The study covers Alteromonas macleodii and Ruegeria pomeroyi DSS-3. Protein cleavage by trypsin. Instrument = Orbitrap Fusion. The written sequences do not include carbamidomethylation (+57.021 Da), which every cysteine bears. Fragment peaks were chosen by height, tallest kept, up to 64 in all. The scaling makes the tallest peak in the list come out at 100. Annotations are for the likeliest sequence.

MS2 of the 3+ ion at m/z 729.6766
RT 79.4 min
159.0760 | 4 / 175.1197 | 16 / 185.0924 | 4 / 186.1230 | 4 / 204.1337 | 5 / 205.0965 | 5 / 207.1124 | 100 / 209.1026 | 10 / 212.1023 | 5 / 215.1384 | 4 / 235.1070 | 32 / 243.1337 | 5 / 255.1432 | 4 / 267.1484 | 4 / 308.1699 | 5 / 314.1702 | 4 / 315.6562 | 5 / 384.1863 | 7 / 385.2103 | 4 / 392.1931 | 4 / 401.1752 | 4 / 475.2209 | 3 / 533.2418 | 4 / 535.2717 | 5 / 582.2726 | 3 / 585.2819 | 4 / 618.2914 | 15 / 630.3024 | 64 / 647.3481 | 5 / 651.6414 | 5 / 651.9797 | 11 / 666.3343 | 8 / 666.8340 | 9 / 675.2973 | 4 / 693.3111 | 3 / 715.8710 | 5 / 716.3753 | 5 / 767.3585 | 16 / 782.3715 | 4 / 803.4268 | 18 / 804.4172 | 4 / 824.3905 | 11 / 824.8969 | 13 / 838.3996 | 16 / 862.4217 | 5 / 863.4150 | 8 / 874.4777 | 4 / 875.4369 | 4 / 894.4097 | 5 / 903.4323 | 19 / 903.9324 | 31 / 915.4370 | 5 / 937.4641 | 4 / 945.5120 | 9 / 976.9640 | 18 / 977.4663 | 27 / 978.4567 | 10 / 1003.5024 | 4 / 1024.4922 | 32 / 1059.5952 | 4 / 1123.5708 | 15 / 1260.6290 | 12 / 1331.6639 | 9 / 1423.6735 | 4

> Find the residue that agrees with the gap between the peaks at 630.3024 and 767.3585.
The gap comes to 137.0561. The residue that fits is histidine (H), residue mass 137.0589.

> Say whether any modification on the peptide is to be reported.
Negative.

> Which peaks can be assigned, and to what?
  175.1197 y1
  533.2418 y4
  630.3024 y5
  315.6562 y5 2+
  767.3585 y6
  384.1863 y6 2+
  838.3996 y7
  937.4641 y8
  1024.4922 y9
  1123.5708 y10
  1260.6290 y11
  1331.6639 y12
  666.3343 y12 2+
  715.8710 y13 2+
  824.3905 y15 2+
  903.4323 y17 2+
  976.9640 y18 2+
  651.6414 y18 3+
  235.1070 b2
  582.2726 b11 2+
  255.1432 y2-NH3
  894.4097 y17-H2O 2+
  207.1124 a2
  159.0760 internal GT
  205.0965 internal FG
  209.1026 internal AH
  308.1699 internal VAH
  651.9797 y18 3+ iso1
  666.8340 y12 2+ iso1
  716.3753 y13 2+ iso1
  824.8969 y15 2+ iso1
  903.9324 y17 2+ iso1
  977.4663 y18 2+ iso1

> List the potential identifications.
SFFGTGCVAHVSVAHPTCPR, 99%